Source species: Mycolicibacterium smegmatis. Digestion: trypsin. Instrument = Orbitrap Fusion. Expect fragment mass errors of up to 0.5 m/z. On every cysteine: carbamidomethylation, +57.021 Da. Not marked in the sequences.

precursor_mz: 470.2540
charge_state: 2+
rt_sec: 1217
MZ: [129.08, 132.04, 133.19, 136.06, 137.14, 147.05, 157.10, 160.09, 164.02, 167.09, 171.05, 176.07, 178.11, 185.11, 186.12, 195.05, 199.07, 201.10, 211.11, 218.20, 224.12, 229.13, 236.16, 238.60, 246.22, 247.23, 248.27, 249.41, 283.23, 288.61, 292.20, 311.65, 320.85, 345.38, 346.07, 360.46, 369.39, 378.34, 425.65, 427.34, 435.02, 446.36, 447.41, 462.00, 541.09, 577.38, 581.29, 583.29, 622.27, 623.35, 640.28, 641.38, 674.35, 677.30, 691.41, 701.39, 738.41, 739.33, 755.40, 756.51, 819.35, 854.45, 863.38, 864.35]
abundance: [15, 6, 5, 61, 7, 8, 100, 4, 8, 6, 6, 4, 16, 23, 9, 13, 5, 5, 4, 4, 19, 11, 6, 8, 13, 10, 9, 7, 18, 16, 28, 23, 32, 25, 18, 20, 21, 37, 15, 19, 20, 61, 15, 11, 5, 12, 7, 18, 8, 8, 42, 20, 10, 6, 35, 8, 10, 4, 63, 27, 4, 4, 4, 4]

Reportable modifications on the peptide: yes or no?
Negative.

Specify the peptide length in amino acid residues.
The peptide has 9 residues.

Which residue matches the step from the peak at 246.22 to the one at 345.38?
That is a gap of 99.16, so it matches valine (V) (residue mass 99.07).

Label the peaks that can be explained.
a2 at 157.10 | b2-H2O at 167.09 | b2 at 185.11 | y2-NH3 at 229.13 | y2 at 246.22 | y5²⁺ at 292.20 | y6²⁺ at 320.85 | y3 at 345.38 | y7²⁺ at 378.34 | y8²⁺ at 435.02 | y4 at 446.36 | y4+i at 447.41 | b6-H2O at 577.38 | y5 at 583.29 | y6-H2O at 622.27 | y6 at 640.28 | y6+i at 641.38 | y7-NH3 at 738.41 | y7-NH3+i at 739.33 | y7 at 755.40 | y7+i at 756.51

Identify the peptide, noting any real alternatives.
ALDGHTVAR - 99%

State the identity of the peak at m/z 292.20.
m/z 292.20 = y5²⁺; the last 5 residues (HTVAR), charge 2+.

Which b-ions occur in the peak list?
b2.